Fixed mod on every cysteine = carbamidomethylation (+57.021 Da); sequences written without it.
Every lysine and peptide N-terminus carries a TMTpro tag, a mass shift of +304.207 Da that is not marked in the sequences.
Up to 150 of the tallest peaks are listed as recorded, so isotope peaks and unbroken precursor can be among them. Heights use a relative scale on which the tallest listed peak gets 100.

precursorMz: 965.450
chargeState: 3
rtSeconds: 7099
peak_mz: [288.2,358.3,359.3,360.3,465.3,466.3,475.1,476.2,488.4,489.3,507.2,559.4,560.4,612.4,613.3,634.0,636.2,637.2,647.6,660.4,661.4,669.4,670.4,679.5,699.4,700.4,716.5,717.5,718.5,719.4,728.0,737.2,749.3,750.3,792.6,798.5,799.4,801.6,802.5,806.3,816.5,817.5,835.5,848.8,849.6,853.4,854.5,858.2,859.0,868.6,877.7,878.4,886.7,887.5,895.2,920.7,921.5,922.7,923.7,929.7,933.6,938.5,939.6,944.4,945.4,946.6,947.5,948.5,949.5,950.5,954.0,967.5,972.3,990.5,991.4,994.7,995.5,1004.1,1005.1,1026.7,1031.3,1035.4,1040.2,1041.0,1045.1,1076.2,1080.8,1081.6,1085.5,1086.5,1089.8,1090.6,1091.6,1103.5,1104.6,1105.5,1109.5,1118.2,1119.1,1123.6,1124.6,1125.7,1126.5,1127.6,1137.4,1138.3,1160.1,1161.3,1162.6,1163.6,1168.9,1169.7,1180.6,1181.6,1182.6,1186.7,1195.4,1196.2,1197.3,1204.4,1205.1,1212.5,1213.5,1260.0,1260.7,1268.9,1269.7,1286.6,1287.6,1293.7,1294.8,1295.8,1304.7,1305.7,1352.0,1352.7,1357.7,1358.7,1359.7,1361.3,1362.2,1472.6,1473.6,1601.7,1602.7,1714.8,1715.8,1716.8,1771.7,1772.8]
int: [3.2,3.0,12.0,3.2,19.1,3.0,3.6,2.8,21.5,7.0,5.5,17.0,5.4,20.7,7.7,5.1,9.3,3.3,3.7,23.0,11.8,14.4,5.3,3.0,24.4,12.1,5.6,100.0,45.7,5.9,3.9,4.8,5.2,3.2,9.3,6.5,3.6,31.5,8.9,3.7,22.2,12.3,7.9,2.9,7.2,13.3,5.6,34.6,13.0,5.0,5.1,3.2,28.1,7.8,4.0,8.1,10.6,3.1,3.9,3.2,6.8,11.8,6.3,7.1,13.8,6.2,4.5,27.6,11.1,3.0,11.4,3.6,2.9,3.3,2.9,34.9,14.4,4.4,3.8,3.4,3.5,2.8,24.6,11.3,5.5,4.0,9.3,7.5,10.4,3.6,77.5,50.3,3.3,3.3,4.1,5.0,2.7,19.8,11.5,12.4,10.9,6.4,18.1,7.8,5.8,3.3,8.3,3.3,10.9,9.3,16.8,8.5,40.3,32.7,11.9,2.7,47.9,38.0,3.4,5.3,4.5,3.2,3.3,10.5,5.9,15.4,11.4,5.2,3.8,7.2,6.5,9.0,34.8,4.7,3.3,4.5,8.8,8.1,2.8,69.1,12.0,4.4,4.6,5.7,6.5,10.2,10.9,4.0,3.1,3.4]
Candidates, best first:
  CFGPSICCADELGCFVGTAEALR [high]
Modifications: only the fixed ones | Elemental formula: C116[13C]7H193N31[15N]2O39S4 | Monoisotopic mass: 2893.3192 Da | Intensity explained: 58% | Source protein: Oxytocin-neurophysin 1 (Oxt, P01179) | Location: 52-74 | Protein's organism: Rattus norvegicus
Annotation: 288.2 y2, 359.3 y3, 360.3 y3 M+1, 465.3 b1, 466.3 b1 M+1, 488.4 y4, 489.3 y4 M+1, 559.4 y5, 560.4 y5 M+1, 612.4 b2, 613.3 b2 M+1, 660.4 y6, 661.4 y6 M+1, 669.4 b3, 670.4 b3 M+1, 699.4 y7-H2O, 717.5 y7, 718.5 y7 M+1, 792.6 b11-H2O^2, 798.5 y8-H2O, 799.4 y8-H2O M+1, 801.6 b11^2, 816.5 y8, 817.5 y8 M+1, 853.4 b5, 854.5 b5 M+1, 858.2 b12^2, 886.7 b13^2, 938.5 a6, 948.5 b6-H2O, 949.5 b6-H2O M+1, 1040.2 b15^2, 1089.8 b16^2, 1118.2 b17^2, 1123.6 y10, 1124.6 y10 M+1, 1126.5 b7, 1127.6 b7 M+1, 1162.6 y11-H2O, 1163.6 y11-H2O M+1, 1168.9 b18^2, 1180.6 y11, 1181.6 y11 M+1, 1195.4 b19-H2O^2, 1268.9 b20^2, 1286.6 b8, 1287.6 b8 M+1, 1293.7 y12, 1294.8 y12 M+1, 1357.7 b9, 1358.7 b9 M+1, 1472.6 b10, 1473.6 b10 M+1, 1601.7 b11, 1602.7 b11 M+1, 1714.8 b12, 1715.8 b12 M+1, 1771.7 b13, 1772.8 b13 M+1

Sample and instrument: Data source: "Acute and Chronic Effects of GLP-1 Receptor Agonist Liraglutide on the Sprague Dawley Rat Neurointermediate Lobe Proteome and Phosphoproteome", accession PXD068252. The biological material was derived from Rattus norvegicus. Experimental condition: material: neurointermediate lobe of pituitary; strain: Sprague Dawley; fraction: 10. Proteins were cut into peptides with trypsin. Instrument = Orbitrap Fusion Lumos; fragmentation = CID. Fragments were measured at unit resolution, so match them within 0.5 m/z.